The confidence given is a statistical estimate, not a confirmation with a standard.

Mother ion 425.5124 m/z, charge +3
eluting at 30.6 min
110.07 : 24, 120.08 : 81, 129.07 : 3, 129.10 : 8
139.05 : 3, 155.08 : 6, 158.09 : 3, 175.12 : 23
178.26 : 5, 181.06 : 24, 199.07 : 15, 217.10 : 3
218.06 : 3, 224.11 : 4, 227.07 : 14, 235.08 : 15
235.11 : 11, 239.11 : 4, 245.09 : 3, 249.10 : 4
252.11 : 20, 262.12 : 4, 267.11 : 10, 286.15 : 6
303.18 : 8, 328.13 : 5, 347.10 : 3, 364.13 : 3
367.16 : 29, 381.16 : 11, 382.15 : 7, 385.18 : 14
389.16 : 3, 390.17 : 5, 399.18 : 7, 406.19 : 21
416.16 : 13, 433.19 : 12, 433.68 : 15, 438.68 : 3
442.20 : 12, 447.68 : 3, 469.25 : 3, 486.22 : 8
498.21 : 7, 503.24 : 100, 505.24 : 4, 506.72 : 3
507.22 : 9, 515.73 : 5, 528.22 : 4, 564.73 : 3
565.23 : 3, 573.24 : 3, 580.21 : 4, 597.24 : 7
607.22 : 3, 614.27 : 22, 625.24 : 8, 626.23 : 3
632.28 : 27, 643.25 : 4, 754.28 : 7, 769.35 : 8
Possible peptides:
1. EDFNHEPCQR: 0.99
Modifications: none | Monoisotopic mass: 1273.5146 Da | Error: +0.6 ppm | Share of listed intensity explained: 70% | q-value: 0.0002 | From protein: Actin maturation protease (ACTMAP, Q5BKX5) | Taxon: Homo sapiens | Measured neutral mass: 1273.515 Da | Stretches of unproven order: none
Peak labels: 110.07 H immonium | 120.08 F immonium | 158.09 y1-NH3+ | 175.12 y1+ | 224.11 int(NH-CO) | 227.07 b2-H2O+ | 239.11 int(HE-CO) | 249.10 int(HE-H2O) | 252.11 int(NH) | 262.12 int(FN) | 267.11 int(HE) | 286.15 y2-NH3+ | 303.18 y2+ | 385.18 y6++ | 389.16 y3-NH3+ | 399.18 int(FNH) | 406.19 y3+ | 433.19 y7-H2O++ | 433.68 y7-NH3++ | 442.20 y7++ | 486.22 y4-NH3+ | 503.24 y4+ | 506.72 y8-H2O++ | 507.22 y8-NH3++ | 515.73 y8++ | 528.22 int(FNHE) | 564.73 y9-NH3++ | 573.24 y9++ | 614.27 y5-H2O+ | 625.24 b5-H2O+ | 626.23 b5-NH3+ | 632.28 y5+ | 643.25 b5+ | 754.28 b6-H2O+ | 769.35 y6+

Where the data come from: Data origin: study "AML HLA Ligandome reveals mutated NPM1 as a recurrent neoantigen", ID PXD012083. The specimen is from Homo sapiens. Sample details: clinical group: acute myeloid leukemia; extract: HLA-bound peptides (immunoprecipitation). Which protease was used? None; the peptides were measured undigested. Fragment ions were generated by HCD.